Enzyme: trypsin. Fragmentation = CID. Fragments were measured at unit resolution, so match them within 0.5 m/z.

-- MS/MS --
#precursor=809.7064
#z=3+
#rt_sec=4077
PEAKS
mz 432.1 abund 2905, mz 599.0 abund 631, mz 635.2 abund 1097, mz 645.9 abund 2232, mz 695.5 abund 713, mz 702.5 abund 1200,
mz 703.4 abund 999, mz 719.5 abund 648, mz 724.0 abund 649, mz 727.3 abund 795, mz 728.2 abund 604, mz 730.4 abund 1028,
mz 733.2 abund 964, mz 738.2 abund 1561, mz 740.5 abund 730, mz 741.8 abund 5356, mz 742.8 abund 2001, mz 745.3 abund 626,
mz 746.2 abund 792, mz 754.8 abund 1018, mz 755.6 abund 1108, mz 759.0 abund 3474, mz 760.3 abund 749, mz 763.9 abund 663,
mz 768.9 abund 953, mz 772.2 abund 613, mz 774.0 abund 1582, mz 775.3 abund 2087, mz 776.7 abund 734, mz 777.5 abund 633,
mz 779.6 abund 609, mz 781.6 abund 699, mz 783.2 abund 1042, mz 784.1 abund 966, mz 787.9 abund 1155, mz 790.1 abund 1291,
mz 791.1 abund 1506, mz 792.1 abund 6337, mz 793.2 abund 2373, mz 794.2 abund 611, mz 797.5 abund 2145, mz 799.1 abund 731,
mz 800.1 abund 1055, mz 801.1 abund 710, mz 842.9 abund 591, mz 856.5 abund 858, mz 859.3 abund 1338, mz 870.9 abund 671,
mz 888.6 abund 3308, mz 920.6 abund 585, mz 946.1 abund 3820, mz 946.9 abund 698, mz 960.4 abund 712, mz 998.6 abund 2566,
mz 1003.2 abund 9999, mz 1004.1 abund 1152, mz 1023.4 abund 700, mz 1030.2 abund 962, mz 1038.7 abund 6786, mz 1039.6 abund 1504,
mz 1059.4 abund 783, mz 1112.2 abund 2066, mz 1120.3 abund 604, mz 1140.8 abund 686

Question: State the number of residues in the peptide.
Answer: Number of residues: 20.

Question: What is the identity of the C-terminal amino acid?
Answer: Arginine, symbol R.

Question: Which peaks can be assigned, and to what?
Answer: 432.1 y3 | 645.9 y10++ | 702.5 y11++ | 759.0 y12++ | 888.6 y14++ | 946.1 y15++ | 1003.2 y16++ | 1038.7 y17++ | 1112.2 y18++ | 741.8 y18+++ | 1140.8 y19++ | 998.6 b17++ | 1059.4 y8-NH3 | 635.2 b6-NH3

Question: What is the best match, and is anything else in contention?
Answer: FGFANDC[Carbamidomethyl]VLILTDEERDPC[Carbamidomethyl]R (almost certain)

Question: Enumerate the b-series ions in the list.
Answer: b17.

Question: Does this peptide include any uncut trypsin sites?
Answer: Total missed: 1 (after R16).

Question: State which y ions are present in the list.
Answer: y3, y10, y11, y12, y14, y15, y16, y17, y18 and y19.

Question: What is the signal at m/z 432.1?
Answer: The ion y3 gives the peak at m/z 432.1; it corresponds to the last 3 residues (PCR), charge 1+.